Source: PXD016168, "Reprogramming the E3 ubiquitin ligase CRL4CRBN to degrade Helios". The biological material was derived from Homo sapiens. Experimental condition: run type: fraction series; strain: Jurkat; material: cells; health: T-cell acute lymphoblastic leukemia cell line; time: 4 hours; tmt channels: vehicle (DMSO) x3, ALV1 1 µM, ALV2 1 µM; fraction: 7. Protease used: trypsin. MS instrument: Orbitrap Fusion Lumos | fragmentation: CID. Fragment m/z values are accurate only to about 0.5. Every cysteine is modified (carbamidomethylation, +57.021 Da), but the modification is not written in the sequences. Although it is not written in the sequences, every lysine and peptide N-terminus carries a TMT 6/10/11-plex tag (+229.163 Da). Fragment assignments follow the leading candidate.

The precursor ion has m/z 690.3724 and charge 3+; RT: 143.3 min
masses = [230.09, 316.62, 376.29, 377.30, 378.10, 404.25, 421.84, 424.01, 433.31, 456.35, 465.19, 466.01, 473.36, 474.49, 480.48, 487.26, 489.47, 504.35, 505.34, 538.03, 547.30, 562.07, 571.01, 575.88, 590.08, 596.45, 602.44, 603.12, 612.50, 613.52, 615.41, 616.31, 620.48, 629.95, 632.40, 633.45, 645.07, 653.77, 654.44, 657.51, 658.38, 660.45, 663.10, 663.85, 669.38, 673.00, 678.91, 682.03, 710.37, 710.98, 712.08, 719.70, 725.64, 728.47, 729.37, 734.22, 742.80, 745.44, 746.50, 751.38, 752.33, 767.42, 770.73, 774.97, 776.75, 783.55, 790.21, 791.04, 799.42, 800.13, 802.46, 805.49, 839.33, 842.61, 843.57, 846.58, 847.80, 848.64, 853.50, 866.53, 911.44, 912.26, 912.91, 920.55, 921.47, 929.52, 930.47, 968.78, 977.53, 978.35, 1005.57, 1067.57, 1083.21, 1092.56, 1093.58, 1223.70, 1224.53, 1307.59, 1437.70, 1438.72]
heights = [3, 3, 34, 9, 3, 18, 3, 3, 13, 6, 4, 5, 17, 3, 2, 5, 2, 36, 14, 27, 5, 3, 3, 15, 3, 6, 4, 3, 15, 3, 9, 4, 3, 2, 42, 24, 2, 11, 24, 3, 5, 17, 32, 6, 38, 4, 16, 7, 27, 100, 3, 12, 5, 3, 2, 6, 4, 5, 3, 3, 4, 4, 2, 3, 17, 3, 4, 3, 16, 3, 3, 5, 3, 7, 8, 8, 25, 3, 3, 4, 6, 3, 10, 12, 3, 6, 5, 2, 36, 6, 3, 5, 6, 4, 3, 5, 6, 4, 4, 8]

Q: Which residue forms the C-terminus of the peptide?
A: Lysine, written K.

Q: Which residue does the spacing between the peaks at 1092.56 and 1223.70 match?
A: They sit 131.14 apart, and that matches methionine (M) (residue mass 131.04).

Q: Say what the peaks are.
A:
376.29 → y1
377.30 → y1 isotope
504.35 → y2
505.34 → y2 isotope
538.03 → b8-H2O++
571.01 → y7++
612.50 → b9++
615.41 → y3-NH3
616.31 → y3-NH3 isotope
632.40 → y3
653.77 → b10-H2O++
658.38 → b4
663.10 → b10++
710.37 → b11-H2O++
719.70 → b11++
745.44 → y4
746.50 → y4 isotope
846.58 → y5
847.80 → b13++
929.52 → b7
977.53 → y6
978.35 → y6 isotope
1092.56 → b8
1093.58 → b8 isotope
1223.70 → b9
1437.70 → b11

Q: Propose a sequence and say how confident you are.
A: DPTDALSYMTIQQK
Posterior probability: 99%
Next best: none

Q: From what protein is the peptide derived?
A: Spermatid perinuclear RNA-binding protein (STRBP, Q96SI9), residues 290 to 303.

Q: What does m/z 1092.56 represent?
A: Peak at m/z 1092.56, assigned b8: the first 8 residues (DPTDALSY), charge 1+.

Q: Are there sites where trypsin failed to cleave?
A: No missed cleavages.